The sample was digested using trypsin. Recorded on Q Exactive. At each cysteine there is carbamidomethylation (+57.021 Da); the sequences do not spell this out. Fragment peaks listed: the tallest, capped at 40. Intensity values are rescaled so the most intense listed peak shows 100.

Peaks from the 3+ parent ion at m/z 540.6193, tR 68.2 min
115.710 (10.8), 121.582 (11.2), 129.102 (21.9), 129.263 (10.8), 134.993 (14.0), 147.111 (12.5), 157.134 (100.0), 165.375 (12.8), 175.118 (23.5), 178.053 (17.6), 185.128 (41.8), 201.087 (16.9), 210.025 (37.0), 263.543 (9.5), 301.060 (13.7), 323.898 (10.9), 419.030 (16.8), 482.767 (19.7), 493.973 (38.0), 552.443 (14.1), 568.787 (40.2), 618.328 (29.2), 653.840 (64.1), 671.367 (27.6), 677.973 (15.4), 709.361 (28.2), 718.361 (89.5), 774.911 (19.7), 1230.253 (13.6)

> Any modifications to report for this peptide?
Yes; deamidation on N7.

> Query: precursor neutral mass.
Result 1618.836 Da; calc: (m/z − 1.00728) × 3.

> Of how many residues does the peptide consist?
Peptide length = 14 residues.

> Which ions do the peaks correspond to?
175.118 -> y(1) +R, 671.367 -> y(5), 482.767 -> y(7)(2+) +RH, 568.787 -> y(9)(2+) +GN[Deamidated], 618.328 -> y(10)(2+) +V, 653.840 -> y(11)(2+) +A, 718.361 -> y(12)(2+) +E, 774.911 -> y(13)(2+) +L, 185.128 -> b(2) +AL, 709.361 -> y(12)-H2O(2+), 157.134 -> a(2), 201.087 -> internal EA

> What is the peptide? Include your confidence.
ALEAVGN[Deamidated]RHPNWVR
Confidence: 98%
Competing matches: nothing close

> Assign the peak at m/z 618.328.
The peak at m/z 618.328 comes from y(10)(2+), that is, the last 10 residues (VGNRHPNWVR), charge 2+.

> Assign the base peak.
The signal at m/z 157.134 is annotated a(2): the first 2 residues (AL), charge 1+, minus CO.